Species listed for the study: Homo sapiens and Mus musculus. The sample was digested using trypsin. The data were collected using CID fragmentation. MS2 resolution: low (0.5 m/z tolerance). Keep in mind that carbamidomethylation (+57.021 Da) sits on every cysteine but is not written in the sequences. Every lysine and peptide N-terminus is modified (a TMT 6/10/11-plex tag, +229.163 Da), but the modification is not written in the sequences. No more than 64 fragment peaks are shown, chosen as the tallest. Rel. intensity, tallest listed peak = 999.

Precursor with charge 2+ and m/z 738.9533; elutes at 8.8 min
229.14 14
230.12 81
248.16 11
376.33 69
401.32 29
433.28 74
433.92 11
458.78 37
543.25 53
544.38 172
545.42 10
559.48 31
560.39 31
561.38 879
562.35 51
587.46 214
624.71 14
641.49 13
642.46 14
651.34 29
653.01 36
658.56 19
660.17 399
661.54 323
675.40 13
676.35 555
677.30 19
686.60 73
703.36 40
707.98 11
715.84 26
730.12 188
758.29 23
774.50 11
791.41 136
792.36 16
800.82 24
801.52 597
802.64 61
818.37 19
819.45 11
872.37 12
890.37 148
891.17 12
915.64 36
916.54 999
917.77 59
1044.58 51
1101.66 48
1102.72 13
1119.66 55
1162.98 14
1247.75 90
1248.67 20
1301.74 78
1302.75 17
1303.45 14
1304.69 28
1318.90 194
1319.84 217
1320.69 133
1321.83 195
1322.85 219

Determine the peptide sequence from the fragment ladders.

Converting the precursor at m/z 738.9533 (2+) to neutral mass gives 1475.892 Da.

We read the y series from the C-terminus, starting from water plus a proton (19.018):
y1 376.33: +357.31 = K(+229.16)
y2 433.28: +56.95 = G
y3 561.38: +128.10 = Q
y4 676.35: +114.97 = D
y5 791.41: +115.06 = D
y6 890.37: +98.96 = V
Last y -> MH+ (whole peptide): 586.53 = K(+229.16) with the terminal +229.16

The b ions, taken from the N-terminus, build up from a proton (1.007):
b1 587.46: +586.45 = K(+229.16) with the terminal +229.16
b2 686.60: +99.14 = V
b3 801.52: +114.92 = D
b4 916.54: +115.02 = D
b5 1044.58: +128.04 = Q
b6 1101.66: +57.08 = G
Last b ion to MH+ minus water: 357.23 = K(+229.16)

So the match is KVDDQGK, and its mass works out to 1475.892 Da.

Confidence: 0.99
Identified fragments: y1 (376.33) | y2 (433.28) | y3 (561.38) | y4 (676.35) | y5 (791.41) | y6 (890.37) | b1 (587.46) | b2 (686.60) | b3 (801.52) | b4 (916.54) | b4++ (458.78) | b5 (1044.58) | b6 (1101.66) | y3-H2O (543.25) | y3-NH3 (544.38) | a1 (559.48) | precursor-H2O++ (730.12) | y3-NH3 13C (545.42) | y3 13C (562.35) | y4 13C (677.30) | y5 13C (792.36) | b3 13C (802.64) | y6 13C (891.17) | b6 13C (1102.72)